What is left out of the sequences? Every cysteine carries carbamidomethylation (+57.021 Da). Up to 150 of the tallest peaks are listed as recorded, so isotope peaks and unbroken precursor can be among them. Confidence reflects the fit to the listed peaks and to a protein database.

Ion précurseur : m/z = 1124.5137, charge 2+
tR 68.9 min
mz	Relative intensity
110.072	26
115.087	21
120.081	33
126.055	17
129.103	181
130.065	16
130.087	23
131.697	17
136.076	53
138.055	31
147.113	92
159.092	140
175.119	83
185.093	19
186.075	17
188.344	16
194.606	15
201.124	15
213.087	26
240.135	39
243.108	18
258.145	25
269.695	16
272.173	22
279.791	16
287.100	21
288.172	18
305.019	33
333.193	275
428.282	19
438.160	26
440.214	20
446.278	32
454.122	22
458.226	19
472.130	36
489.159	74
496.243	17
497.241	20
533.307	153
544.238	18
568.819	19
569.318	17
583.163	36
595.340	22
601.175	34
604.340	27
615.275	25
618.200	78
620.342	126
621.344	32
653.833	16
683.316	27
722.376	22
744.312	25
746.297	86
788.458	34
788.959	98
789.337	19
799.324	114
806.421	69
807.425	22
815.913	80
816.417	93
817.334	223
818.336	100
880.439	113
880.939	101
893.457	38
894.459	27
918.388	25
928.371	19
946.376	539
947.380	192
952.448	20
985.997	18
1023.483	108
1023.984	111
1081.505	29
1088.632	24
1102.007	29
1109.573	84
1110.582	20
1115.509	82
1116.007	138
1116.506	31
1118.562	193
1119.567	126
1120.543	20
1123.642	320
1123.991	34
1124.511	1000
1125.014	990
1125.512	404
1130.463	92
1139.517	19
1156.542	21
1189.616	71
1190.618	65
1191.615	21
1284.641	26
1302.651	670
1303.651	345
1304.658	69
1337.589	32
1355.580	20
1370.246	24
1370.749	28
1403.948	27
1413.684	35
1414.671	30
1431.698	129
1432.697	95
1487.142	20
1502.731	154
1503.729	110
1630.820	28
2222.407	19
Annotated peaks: y1 +K = 147.113, y2 +W = 333.193, y3 +L = 446.278, y4 +S = 533.307, y5 +S = 620.342, y6 +W = 806.421, y7 +S = 893.457, y9 +PQ = 1118.562, y11 +PS = 1302.651, y12 +E = 1431.698, y13 +A = 1502.731, y14 +K = 1630.820, y14 2+ = 815.913, y15 2+ +E = 880.439, y18 2+ +NGD = 1023.483, b5 = 489.159, b6 +E = 618.200, b7 +K = 746.297, b8 +A = 817.334, b9 +E = 946.376, b11 +PS = 1130.463, b13 +PQ = 1355.580, y1-H2O = 129.103, y1-NH3 = 130.087, y11-H2O = 1284.641, y12-H2O = 1413.684, b5-NH3 = 472.130, b6-NH3 = 601.175, b8-H2O = 799.324, b9-H2O = 928.371, a8 = 789.337, a9 = 918.388, prec-H2O 2+ = 1115.509, prec-NH3 2+ = 1116.007, prec 2+ = 1124.511, internal-PS = 185.093, internal-SL = 201.124, internal-EK-H2O = 240.135, internal-EK = 258.145, internal-DNG = 287.100, internal-EKAE = 458.226, internal-PSPQSW = 683.316, imm(W) = 159.092, y5 isotope = 621.344, y6 isotope = 807.425, y14 2+ isotope = 816.417, b8 isotope = 818.336, y15 2+ isotope = 880.939, y7 isotope = 894.459, b9 isotope = 947.380, y18 2+ isotope = 1023.984, prec-NH3 2+ isotope = 1116.506, y9 isotope = 1119.567, prec 2+ isotope = 1125.014, prec 2+ 2nd isotope = 1125.512, y11 isotope = 1303.651, y11 2nd isotope = 1304.658, y12 isotope = 1432.697, y13 isotope = 1503.729
Suggested sequence: SDNGDEKAEPSPQSWSSLWK (99%)
Error: +2.2 ppm
Intensity explained: 81%
From protein: Nesprin-2 (SYNE2, Q8WXH0)
Residues: 4126-4145
Species: Homo sapiens
Neutral mass: 2247.013 Da
Residues whose order the peaks leave open: S1-D2, N3-D5, P10-S11, P12-Q13

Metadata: Source organism: Homo sapiens. Sample details: material: kidney tissue; method: LC-MS/MS, Q Exactive HF. Protease: trypsin. Ions fragmented via HCD.